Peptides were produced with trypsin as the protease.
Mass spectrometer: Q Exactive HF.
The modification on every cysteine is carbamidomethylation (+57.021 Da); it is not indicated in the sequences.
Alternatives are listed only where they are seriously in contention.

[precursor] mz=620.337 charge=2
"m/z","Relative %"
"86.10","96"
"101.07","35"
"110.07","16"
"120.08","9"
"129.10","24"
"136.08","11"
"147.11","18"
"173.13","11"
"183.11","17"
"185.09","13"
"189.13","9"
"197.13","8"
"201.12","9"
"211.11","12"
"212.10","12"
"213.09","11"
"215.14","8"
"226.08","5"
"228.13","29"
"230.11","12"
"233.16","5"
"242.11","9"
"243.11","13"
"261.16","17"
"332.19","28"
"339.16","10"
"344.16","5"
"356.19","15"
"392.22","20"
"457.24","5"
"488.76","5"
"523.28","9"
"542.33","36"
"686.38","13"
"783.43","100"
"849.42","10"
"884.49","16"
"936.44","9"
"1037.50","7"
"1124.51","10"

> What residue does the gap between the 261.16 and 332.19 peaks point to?
Subtraction gives 71.03, which matches the residue mass of alanine (A) (71.04).

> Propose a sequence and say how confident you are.
LNQTPGSPIAGGK, 99%

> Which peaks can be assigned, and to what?
* 147.11 = y1+
* 261.16 = y3+
* 332.19 = y4+
* 542.33 = y6+
* 686.38 = y8+
* 783.43 = y9+
* 392.22 = y9++
* 884.49 = y10+
* 228.13 = b2+
* 356.19 = b3+
* 457.24 = b4+
* 129.10 = y1-H2O+
* 211.11 = b2-NH3+
* 339.16 = b3-NH3+
* 185.09 = int SP
* 212.10 = int QT-H2O
* 230.11 = int QT
* 242.11 = int PGS
* 243.11 = int NQ
* 344.16 = int NQT
* 86.10 = L/I immonium
* 101.07 = Q immonium

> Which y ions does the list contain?
y1, y3, y4, y6, y8, y9 and y10.

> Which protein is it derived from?
2-carboxy-D-arabinitol-1-phosphatase (LOC100798495, I1LKV5), residues 261 to 273 (shared; other genes: 1).